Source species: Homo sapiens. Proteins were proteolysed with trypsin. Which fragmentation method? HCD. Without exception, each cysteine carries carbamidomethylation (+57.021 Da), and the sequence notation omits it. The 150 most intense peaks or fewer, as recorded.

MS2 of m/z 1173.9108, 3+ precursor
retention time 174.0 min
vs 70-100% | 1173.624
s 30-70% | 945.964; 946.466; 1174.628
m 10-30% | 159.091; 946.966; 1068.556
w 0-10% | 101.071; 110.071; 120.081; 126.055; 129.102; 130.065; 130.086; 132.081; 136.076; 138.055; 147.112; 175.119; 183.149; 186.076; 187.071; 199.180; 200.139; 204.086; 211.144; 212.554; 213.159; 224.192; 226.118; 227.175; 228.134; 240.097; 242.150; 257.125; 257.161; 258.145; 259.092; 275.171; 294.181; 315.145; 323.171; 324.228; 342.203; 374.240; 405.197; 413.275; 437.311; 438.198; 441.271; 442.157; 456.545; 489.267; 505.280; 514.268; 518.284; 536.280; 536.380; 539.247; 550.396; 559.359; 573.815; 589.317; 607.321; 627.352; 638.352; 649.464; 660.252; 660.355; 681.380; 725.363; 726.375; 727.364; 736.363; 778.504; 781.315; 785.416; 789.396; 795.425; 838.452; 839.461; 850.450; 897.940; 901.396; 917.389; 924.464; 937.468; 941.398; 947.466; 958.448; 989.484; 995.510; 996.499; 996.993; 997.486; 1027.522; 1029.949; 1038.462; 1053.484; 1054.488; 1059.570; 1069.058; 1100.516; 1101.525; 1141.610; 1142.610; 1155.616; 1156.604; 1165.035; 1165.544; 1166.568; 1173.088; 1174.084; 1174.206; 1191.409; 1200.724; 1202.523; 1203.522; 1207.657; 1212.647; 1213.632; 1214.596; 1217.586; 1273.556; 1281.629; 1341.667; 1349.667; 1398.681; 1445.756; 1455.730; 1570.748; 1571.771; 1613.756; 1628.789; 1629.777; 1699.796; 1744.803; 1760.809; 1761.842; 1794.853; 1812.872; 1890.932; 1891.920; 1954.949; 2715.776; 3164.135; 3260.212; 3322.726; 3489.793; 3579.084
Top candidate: LLDVWGCNAALQWTPPQDTGNTELLGYMVQK isolated at M+1 [85%]; none of these [15%]
Modified residues: only the fixed ones; Chemical formula: C157H240N40O48S2; Theoretical neutral mass: 3517.7010 Da; Share of listed intensity explained: 38%; Protein match: Myosin-binding protein H (MYBPH, Q13203); Taxon: Homo sapiens; Precursor neutral mass: 3518.711 Da (M+1 peak)
Assignments:
147.112: y1
275.171: y2
374.240: y3
505.280: y4
725.363: y6
838.452: y7
727.364: y13++
1890.932: y17
945.964: y17++
996.499: y18++
227.175: b2
342.203: b3
441.271: b4
627.352: b5
958.448: b8
1100.516: b10
1341.667: b12
1628.789: b14
129.102: y1-H2O
130.086: y1-NH3
257.161: y2-H2O
258.145: y2-NH3
937.468: y17-NH3++
199.180: a2
413.275: a4
257.125: NAA internal
323.171: PPQ internal
438.198: PPQD internal
514.268: LDVW internal
539.247: PPQDT internal
101.071: imm. Q
136.076: imm. Y
159.091: imm. W
839.461: y7 13C
946.466: y17++ 13C
946.966: y17++ 13C2
947.466: y17++ 13C3
996.993: y18++ 13C
1101.525: b10 13C
1891.920: y17 13C